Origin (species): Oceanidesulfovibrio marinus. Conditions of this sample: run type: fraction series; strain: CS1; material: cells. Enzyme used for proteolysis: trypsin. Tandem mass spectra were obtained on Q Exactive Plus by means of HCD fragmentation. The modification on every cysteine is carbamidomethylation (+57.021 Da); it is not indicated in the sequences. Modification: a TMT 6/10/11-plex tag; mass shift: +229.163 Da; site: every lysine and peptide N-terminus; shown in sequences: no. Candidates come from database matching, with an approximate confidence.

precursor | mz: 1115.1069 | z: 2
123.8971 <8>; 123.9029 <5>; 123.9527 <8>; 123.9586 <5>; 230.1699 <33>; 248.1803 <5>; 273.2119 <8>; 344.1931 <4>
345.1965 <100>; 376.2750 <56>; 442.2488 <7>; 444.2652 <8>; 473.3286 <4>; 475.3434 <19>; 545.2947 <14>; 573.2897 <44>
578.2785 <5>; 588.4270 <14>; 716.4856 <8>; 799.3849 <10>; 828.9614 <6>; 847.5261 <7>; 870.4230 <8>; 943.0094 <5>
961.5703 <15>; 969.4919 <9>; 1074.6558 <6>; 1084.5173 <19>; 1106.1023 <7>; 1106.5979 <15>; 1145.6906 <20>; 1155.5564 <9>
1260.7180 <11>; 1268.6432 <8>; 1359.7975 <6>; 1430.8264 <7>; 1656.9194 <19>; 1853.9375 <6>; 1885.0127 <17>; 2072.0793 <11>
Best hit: DPMPEAVDAINMQLVK
Estimated probability: 99%
Calculated monoisotopic mass: 2228.1951 Da
Error: +1.9 ppm
Matched intensity: 88%
Backbone bonds with an ion: 14 of 15
Protein match: Uncharacterized protein (E8L03_18490, A0ABX6NJM2)
Position in protein: 114-129
Protein's organism: Oceanidesulfovibrio marinus
Stretches of unproven order: P4-E5
Labelled peaks: 230.17 [tag ion] | 345.20 [b1] | 376.28 [y1] | 442.25 [b2] | 475.34 [y2] | 545.29 [a3] | 573.29 [b3] | 588.43 [y3] | 716.49 [y4] | 799.38 [b5] | 828.96 [y13^2] | 847.53 [y5] | 870.42 [b6] | 943.01 [y15^2] | 961.57 [y6] | 969.49 [b7] | 1074.66 [y7] | 1084.52 [b8] | 1106.10 [prec-H2O^2] | 1106.60 [prec-NH3^2] | 1145.69 [y8] | 1155.56 [b9] | 1260.72 [y9] | 1268.64 [b10] | 1359.80 [y10] | 1430.83 [y11] | 1656.92 [y13] | 1853.94 [b15] | 1885.01 [y15]